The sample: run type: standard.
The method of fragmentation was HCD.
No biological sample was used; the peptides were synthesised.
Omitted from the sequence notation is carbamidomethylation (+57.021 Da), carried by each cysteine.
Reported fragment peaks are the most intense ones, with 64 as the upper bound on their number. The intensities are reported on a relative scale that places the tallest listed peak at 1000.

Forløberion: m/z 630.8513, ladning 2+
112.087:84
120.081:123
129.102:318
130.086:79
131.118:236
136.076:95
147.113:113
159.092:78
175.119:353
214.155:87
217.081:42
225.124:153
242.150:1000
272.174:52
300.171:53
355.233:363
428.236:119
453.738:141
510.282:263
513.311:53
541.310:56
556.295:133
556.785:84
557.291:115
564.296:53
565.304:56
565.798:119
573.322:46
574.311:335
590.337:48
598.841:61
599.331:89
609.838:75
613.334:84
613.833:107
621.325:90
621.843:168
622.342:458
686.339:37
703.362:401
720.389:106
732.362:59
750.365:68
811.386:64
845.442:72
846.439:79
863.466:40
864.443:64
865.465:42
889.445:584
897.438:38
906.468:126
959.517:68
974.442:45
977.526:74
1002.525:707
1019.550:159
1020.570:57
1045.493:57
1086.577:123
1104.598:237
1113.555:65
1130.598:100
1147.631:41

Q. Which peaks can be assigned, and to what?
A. 112.087: Imm-R-NH3; 120.081: Imm-F; 159.092: Imm-W; 175.119: y_1; 214.155: a_2; 225.124: b_2-NH3; 242.150: b_2; 272.174: internal-LW-CO; 300.171: internal-LW; 355.233: b_3; 428.236: y_3-NH3; 453.738: y_6++; 510.282: y_7++; 541.310: b_4; 556.295: y_4-NH3; 565.798: y_8-NH3++; 573.322: y_4; 574.311: y_8++; 621.843: prec-H2O++; 622.342: prec-NH3++; 703.362: y_5-NH3; 720.389: y_5; 889.445: y_6-NH3; 906.468: y_6; 1002.525: y_7-NH3; 1019.550: y_7; 1086.577: b_8; 1130.598: y_8-NH3

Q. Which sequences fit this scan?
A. IQLWFQNRR
Confidence: 0.99

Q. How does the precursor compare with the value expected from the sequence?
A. With a calculated m/z of 630.8516, the error comes to -0.5 ppm.

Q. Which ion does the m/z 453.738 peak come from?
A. Peak at m/z 453.738, assigned y_6++: the last 6 residues (WFQNRR), charge 2+.

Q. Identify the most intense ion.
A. For m/z 242.150, the assignment is b_2: the first 2 residues (IQ), charge 1+.

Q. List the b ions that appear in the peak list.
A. b2, b3, b4 and b8.